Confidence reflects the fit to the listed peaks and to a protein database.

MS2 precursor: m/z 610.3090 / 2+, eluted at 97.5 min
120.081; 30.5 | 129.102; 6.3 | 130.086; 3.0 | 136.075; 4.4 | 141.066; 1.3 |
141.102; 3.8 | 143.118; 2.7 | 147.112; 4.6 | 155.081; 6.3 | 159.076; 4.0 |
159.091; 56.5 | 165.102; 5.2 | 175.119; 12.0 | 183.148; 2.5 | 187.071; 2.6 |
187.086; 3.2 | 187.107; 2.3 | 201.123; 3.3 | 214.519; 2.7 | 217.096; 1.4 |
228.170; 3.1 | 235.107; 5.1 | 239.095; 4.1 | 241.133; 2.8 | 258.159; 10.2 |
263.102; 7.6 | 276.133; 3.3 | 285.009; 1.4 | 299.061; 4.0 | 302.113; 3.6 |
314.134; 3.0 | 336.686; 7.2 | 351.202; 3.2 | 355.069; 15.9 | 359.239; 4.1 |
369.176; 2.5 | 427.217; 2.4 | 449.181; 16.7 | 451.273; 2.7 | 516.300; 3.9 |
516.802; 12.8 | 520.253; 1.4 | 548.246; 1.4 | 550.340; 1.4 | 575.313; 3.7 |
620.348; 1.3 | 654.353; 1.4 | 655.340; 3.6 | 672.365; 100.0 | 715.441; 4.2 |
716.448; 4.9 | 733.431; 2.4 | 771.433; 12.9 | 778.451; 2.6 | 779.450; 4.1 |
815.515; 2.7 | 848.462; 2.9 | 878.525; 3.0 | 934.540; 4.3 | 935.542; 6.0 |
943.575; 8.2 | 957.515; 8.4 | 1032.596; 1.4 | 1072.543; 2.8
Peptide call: FDWVPSEIAR (confidence 99%)
Monoisotopic mass: 1218.6033 Da
Error: +0.1 ppm
Explained intensity: 61%
Backbone bonds with an ion: 7 of 9
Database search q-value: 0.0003
Neutral mass: 1218.603 Da
Assignments: {"120.081": "F immonium", "159.091": "W immonium", "175.119": "y1", "235.107": "a2", "263.102": "b2", "302.113": "int DW", "314.134": "int PSE", "336.686": "y6 2+", "359.239": "y3", "427.217": "int PSEI", "449.181": "b3", "520.253": "a4", "548.246": "b4", "575.313": "y5", "654.353": "y6-H2O", "655.340": "y6-NH3", "672.365": "y6", "771.433": "y7", "957.515": "y8", "1072.543": "y9"}

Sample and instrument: Protease: trypsin. The measurements were made on Q Exactive HF.